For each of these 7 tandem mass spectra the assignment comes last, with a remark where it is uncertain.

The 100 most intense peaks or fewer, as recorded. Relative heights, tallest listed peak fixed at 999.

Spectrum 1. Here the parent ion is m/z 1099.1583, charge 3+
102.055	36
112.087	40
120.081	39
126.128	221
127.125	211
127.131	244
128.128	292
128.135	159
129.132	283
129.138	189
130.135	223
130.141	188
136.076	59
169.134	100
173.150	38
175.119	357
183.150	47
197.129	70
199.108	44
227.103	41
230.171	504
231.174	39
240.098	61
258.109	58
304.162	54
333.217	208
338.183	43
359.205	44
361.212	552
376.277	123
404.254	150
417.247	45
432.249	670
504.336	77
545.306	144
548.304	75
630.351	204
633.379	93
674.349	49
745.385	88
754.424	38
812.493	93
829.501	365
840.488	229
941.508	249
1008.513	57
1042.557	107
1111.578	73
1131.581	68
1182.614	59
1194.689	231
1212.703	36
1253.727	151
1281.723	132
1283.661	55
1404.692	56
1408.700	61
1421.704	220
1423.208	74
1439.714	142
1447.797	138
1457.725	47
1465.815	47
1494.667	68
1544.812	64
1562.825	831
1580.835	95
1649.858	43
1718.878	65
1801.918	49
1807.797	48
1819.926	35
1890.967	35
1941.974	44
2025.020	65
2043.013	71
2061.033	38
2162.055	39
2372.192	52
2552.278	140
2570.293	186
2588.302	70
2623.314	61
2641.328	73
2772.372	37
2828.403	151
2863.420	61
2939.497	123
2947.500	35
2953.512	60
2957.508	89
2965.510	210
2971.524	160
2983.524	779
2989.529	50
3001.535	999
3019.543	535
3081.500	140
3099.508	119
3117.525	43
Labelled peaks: y1+ at 175.12, y2+ at 304.16, y3+ at 417.25, y4+ at 545.31, y5+ at 674.35, y6+ at 745.39, y8+ at 941.51, y9+ at 1042.56, b1+ at 361.21, b2+ at 432.25, b4+ at 630.35, b6+ at 840.49, b9+ at 1194.69, b10+ at 1281.72, b12+ at 1465.82, b13+ at 1580.84, y10-H3PO4+ at 1111.58, y11-H3PO4+ at 1182.61, y12-H3PO4+ at 1283.66, b12-H2O+ at 1447.80, b13-H2O+ at 1562.83, b14-H3PO4+ at 1649.86, a1+ at 333.22, a2+ at 404.25, a6+ at 812.49, a10+ at 1253.73, immonium E at 102.06, immonium R-NH3 at 112.09, intact tag at 230.17, reporter at 126.13, reporter at 127.13, reporter at 127.13, reporter at 128.13, reporter at 128.14, reporter at 129.13, reporter at 129.14, reporter at 130.14, reporter at 130.14, intact tag M+1 at 231.17
Best hit: (tmt)-MAPTPIPTRSPSDS(ph)S(ph)TAS(ph)TPVAEQIER (prob. 0.85) or (tmt)-MAPTPIPTRSPSDS(ph)S(ph)TAST(ph)PVAEQIER (prob. 0.05)
The fragments leave the site open.
Molecular formula: C126[13C]4H219N35[15N]O55P3S

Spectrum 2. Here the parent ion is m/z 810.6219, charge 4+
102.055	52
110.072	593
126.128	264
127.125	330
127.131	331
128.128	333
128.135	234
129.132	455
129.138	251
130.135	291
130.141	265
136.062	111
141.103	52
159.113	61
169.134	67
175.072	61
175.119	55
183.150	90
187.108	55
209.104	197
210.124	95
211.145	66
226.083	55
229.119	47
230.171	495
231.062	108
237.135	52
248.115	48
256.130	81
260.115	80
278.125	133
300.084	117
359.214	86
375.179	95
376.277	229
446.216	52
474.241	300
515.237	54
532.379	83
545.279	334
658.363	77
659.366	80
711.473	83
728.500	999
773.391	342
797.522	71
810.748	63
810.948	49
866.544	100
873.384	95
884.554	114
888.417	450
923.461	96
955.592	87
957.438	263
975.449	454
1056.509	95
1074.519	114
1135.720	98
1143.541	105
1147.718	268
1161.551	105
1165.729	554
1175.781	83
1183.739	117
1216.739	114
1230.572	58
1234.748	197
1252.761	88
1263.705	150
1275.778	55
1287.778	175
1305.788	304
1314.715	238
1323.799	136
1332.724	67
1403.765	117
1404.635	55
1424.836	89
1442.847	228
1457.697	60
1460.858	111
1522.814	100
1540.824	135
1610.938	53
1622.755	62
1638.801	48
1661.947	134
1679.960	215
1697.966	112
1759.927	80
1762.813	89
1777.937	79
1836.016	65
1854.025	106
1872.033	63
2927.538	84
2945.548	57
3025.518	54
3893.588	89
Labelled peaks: y1+ at 376.28, y2+ at 532.38, y4+ at 728.50, y9+ at 1263.71, y12+ at 1638.80, b1+ at 359.21, b2+ at 474.24, b3+ at 545.28, b4+ at 658.36, b5+ at 773.39, b6+ at 888.42, b7+ at 975.45, b8+ at 1074.52, b9+ at 1161.55, y4-NH3+ at 711.47, y5-H3PO4+ at 797.52, y6-H3PO4+ at 884.55, y7-H3PO4+ at 955.59, y9-H3PO4+ at 1165.73, y10-H3PO4+ at 1332.72, y11-H3PO4+ at 1403.77, y12-H3PO4+ at 1540.82, b7-H2O+ at 957.44, b8-H2O+ at 1056.51, b9-H2O+ at 1143.54, b10-H2O+ at 1230.57, b12-H3PO4+ at 1404.64, int(SV-CO) at 159.11, int(SS) at 175.07, int(PL-CO) at 183.15, int(SV) at 187.11, int(HA) at 209.10, int(PL) at 211.15, int(LD) at 229.12, int(DD) at 231.06, int(VH) at 237.14, immonium E at 102.06, immonium H at 110.07, intact tag at 230.17, reporter at 126.13, reporter at 127.13, reporter at 127.13, reporter at 128.13, reporter at 128.14, reporter at 129.13, reporter at 129.14, reporter at 130.14, reporter at 130.14
Best hit: (tmt)-EDALDDSVSSSS(ph)VHAS(ph)PLASS(ph)PVRK(tmt) (prob. 0.40) or (tmt)-EDALDDSVSSS(ph)SVHAS(ph)PLASS(ph)PVRK(tmt) (prob. 0.30) or (tmt)-EDALDDSVSSS(ph)S(ph)VHASPLASS(ph)PVRK(tmt) (prob. 0.10) or (tmt)-EDALDDSVSS(ph)SSVHAS(ph)PLASS(ph)PVRK(tmt) (prob. 0.05)
The fragments leave the site open.

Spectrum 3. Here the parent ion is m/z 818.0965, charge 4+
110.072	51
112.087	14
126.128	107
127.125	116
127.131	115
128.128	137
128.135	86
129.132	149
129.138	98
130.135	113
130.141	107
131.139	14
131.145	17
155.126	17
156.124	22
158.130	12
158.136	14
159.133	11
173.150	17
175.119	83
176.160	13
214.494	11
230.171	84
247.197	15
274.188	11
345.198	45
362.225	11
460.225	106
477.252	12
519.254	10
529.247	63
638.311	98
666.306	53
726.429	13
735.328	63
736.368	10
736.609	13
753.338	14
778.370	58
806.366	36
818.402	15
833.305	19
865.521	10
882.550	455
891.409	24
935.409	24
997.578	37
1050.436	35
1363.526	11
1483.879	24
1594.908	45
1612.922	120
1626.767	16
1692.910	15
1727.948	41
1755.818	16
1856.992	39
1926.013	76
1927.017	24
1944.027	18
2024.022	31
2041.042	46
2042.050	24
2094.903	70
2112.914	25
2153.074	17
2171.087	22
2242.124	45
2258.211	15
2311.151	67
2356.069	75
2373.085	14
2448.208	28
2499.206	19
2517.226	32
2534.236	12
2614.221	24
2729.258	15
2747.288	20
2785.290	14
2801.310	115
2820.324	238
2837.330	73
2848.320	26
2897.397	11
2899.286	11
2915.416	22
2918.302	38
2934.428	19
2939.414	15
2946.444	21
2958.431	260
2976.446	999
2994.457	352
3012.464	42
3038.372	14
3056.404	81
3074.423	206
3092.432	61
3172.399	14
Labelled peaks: y1+ at 175.12, y2+ at 274.19, y5+ at 882.55, y6+ at 997.58, y8+ at 1483.88, y9+ at 1612.92, y10+ at 1727.95, y11+ at 1856.99, b1+ at 345.20, b2+ at 460.23, y5-NH3+ at 865.52, y9-H2O+ at 1594.91, y12-H3PO4+ at 1926.01, y13-H3PO4+ at 2041.04, b3-H3PO4+ at 529.25, b4-H3PO4+ at 666.31, b5-H3PO4+ at 833.31, immonium H at 110.07, immonium R-NH3 at 112.09, intact tag at 230.17, reporter at 126.13, reporter at 127.13, reporter at 127.13, reporter at 128.13, reporter at 128.14, reporter at 129.13, reporter at 129.14, reporter at 130.14, reporter at 130.14, reporter at 131.14, reporter at 131.15, y12-H3PO4+ M+1 at 1927.02, y13-H3PO4+ M+1 at 2042.05
Best hit: (tmt)-DDS(ph)HS(ph)AEDS(ph)EDEK(tmt)EDHK(tmt)NVR (prob. 0.95)
Molecular formula: C115[13C]12H203N33[15N]3O58P3 | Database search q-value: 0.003

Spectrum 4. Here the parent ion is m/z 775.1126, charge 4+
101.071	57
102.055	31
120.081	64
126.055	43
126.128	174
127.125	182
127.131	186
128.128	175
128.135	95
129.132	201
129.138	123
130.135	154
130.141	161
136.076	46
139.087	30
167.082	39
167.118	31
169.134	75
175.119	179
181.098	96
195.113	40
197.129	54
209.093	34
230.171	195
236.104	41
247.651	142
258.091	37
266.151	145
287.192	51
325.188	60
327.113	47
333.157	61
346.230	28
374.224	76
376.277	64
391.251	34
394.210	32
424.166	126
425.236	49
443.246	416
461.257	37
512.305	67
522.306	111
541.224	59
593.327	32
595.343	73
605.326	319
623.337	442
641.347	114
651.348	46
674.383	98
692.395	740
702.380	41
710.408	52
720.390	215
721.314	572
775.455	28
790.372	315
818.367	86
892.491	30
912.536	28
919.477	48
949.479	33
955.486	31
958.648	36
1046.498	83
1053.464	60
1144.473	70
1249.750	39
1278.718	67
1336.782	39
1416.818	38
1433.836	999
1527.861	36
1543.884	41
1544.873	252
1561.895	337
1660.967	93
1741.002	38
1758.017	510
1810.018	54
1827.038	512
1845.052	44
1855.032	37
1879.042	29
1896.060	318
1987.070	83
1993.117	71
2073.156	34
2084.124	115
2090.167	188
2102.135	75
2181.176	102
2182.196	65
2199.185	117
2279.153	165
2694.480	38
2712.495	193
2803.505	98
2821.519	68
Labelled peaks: y1+ at 175.12, y4+ at 522.31, y5+ at 651.35, y7+ at 892.49, y8+ at 1249.75, y9+ at 1336.78, y10+ at 1433.84, y11+ at 1561.90, y12+ at 1660.97, y13+ at 1758.02, y17+ at 2279.15, b1+ at 287.19, b2+ at 374.22, b3+ at 541.22, y10-NH3+ at 1416.82, y11-H2O+ at 1543.88, y11-NH3+ at 1544.87, y13-NH3+ at 1741.00, y14-H3PO4+ at 1827.04, y15-H3PO4+ at 1987.07, y16-H3PO4+ at 2084.12, y17-H3PO4+ at 2181.18, b3-H3PO4+ at 443.25, b5-H3PO4+ at 721.31, b6-H3PO4+ at 818.37, a2+ at 346.23, int(PP-CO) at 167.12, int(PV-CO) at 169.13, int(PP) at 195.11, int(PV) at 197.13, int(PC(cam)) at 258.09, int(PVQ) at 325.19, int(PSK(tmt)QLE) at 912.54, immonium Q at 101.07, immonium E at 102.06, immonium Y at 136.08, intact tag at 230.17, reporter at 126.13, reporter at 127.13, reporter at 127.13, reporter at 128.13, reporter at 128.14, reporter at 129.13, reporter at 129.14, reporter at 130.14, reporter at 130.14, y17-H3PO4+ M+1 at 2182.20
Best hit: (tmt)-GSS(ph)PT(ph)PPC(cam)S(ph)PVQPSK(tmt)QLEYLAR (prob. 0.98)
Molecular formula: C120[13C]8H210N31[15N]2O47P3S

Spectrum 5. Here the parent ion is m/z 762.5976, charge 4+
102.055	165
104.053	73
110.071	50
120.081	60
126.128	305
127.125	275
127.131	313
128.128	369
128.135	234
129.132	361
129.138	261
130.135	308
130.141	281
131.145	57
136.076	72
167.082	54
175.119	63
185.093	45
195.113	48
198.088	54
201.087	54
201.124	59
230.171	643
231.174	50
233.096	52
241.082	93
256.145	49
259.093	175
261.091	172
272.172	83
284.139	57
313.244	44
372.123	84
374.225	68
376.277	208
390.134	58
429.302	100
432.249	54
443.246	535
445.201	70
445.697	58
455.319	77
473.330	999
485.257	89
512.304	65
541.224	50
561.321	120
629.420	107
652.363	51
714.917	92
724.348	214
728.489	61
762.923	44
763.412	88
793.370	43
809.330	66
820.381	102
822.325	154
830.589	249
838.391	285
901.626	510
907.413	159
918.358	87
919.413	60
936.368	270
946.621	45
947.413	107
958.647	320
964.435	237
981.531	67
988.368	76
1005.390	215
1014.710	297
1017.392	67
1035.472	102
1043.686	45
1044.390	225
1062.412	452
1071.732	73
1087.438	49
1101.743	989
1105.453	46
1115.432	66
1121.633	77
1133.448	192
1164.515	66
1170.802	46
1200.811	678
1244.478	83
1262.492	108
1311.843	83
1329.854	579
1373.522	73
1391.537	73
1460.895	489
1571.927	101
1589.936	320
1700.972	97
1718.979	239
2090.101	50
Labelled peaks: y1+ at 376.28, y2+ at 473.33, y3+ at 830.59, y4+ at 901.63, y5+ at 1014.71, y6+ at 1101.74, y7+ at 1200.81, y8+ at 1329.85, y9+ at 1460.90, y10+ at 1589.94, y11+ at 1718.98, b2+ at 374.23, b3+ at 541.22, y2-H2O+ at 455.32, y8-H2O+ at 1311.84, y10-H2O+ at 1571.93, y11-H2O+ at 1700.97, b3-H3PO4+ at 443.25, b6-H3PO4+ at 822.33, b7-H3PO4+ at 936.37, int(AE) at 201.09, int(SL) at 201.12, int(EM-CO) at 233.10, int(EE-H2O) at 241.08, int(EE) at 259.09, int(EM) at 261.09, int(EEM-H2O) at 372.12, int(EEM) at 390.13, int(AK(tmt)) at 429.30, int(SLAK(tmt)) at 629.42, immonium E at 102.06, immonium M at 104.05, intact tag at 230.17, reporter at 126.13, reporter at 127.13, reporter at 127.13, reporter at 128.13, reporter at 128.14, reporter at 129.13, reporter at 129.14, reporter at 130.14, reporter at 130.14, reporter at 131.15, intact tag M+1 at 231.17
Best hit: (tmt)-SGS(ph)PS(ph)DNS(ph)GAEEMEVSLAK(tmt)PK(tmt) (prob. 0.98)
Molecular formula: C110[13C]12H205N27[15N]3O51P3S | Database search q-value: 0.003

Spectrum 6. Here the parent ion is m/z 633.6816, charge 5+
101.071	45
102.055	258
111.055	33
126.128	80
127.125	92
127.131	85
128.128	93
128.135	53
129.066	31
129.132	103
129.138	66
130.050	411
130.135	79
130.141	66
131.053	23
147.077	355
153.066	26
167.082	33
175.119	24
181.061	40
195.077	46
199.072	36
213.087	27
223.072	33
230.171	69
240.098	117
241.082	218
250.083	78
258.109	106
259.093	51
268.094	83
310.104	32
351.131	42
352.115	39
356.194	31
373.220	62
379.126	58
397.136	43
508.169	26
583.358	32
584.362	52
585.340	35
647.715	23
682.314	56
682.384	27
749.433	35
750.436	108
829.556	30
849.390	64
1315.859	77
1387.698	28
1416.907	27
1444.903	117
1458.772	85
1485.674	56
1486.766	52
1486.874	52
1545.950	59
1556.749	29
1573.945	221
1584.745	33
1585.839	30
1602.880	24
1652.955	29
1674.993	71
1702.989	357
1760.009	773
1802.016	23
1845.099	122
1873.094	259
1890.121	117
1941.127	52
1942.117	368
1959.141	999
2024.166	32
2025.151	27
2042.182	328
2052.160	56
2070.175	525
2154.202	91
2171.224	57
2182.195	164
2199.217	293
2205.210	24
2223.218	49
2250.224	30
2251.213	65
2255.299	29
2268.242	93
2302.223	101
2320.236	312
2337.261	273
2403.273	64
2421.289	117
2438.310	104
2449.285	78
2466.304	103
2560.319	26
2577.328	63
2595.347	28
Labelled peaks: y1+ at 147.08, b3+ at 829.56, b5+ at 1315.86, b6+ at 1444.90, b7+ at 1573.95, b8+ at 1702.99, b9+ at 1760.01, b10+ at 1873.09, y1-H2O+ at 129.07, y2-H2O+ at 258.11, y2-NH3+ at 259.09, b11-H3PO4+ at 1942.12, b12-H3PO4+ at 2070.18, b13-H3PO4+ at 2199.22, a6+ at 1416.91, a7+ at 1545.95, a8+ at 1674.99, a10+ at 1845.10, immonium Q at 101.07, immonium E at 102.06, intact tag at 230.17, reporter at 126.13, reporter at 127.13, reporter at 127.13, reporter at 128.13, reporter at 128.14, reporter at 129.13, reporter at 129.14, reporter at 130.14, reporter at 130.14
Best hit: (tmt)-K(tmt)LEK(tmt)EEEEGIS(ph)QES(ph)S(ph)EEEQ (prob. 0.95)
Molecular formula: C114[13C]12H208N26[15N]3O58P3 | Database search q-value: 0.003

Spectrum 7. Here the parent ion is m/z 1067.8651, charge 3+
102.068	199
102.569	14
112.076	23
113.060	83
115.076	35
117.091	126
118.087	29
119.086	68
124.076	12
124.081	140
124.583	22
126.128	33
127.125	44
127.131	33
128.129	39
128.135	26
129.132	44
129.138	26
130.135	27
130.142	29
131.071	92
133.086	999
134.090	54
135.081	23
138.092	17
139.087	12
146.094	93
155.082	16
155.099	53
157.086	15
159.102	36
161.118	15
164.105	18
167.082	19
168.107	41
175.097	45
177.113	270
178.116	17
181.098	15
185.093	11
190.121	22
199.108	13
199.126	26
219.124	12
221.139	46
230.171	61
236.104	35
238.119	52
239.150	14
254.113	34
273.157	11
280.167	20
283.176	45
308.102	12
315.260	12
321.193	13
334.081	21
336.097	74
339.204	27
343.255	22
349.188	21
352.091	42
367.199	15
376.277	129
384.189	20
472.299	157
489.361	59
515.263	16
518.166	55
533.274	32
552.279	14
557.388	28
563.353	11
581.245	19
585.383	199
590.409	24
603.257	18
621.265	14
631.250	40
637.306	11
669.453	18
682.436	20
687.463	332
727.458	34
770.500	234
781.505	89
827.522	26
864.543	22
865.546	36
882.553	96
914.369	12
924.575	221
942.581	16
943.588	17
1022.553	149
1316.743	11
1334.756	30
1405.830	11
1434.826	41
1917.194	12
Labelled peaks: y1+ at 376.28, y2+ at 489.36, y3+ at 590.41, y4+ at 687.46, y7+ at 1022.55, b1+ at 343.26, b2+ at 472.30, b3+ at 585.38, b4+ at 682.44, b5+ at 781.51, b6+ at 882.55, y4-H2O+ at 669.45, y5-H3PO4+ at 770.50, y6-H3PO4+ at 827.52, y7-H3PO4+ at 924.58, b6-H2O+ at 864.54, b11-H3PO4+ at 1334.76, a1+ at 315.26, a3+ at 557.39, int(PSS(ph)-H2O) at 334.08, int(PGT(ph)) at 336.10, int(PSS(ph)) at 352.09, int(PTGQ) at 384.19, intact tag at 230.17, reporter at 126.13, reporter at 127.13, reporter at 127.13, reporter at 128.13, reporter at 128.14, reporter at 129.13, reporter at 129.14, reporter at 130.14, reporter at 130.14
Best hit: (tmt)-IEIPVTPTGQS(ph)VPSS(ph)PSIPGT(ph)PTLK(tmt) (prob. 0.25) or (tmt)-IEIPVTPT(ph)GQSVPSS(ph)PSIPGT(ph)PTLK(tmt) (prob. 0.20) or (tmt)-IEIPVTPTGQSVPS(ph)S(ph)PSIPGT(ph)PTLK(tmt) (prob. 0.15) or (tmt)-IEIPVTPTGQSVPSS(ph)PS(ph)IPGT(ph)PTLK(tmt) (prob. 0.10)
The fragments leave the site open.

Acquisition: Taxon: Homo sapiens. Proteolytic enzyme: trypsin. For these measurements the instrument was Q Exactive HF-X. The software merged each recognised isotope cluster into one peak at charge 1.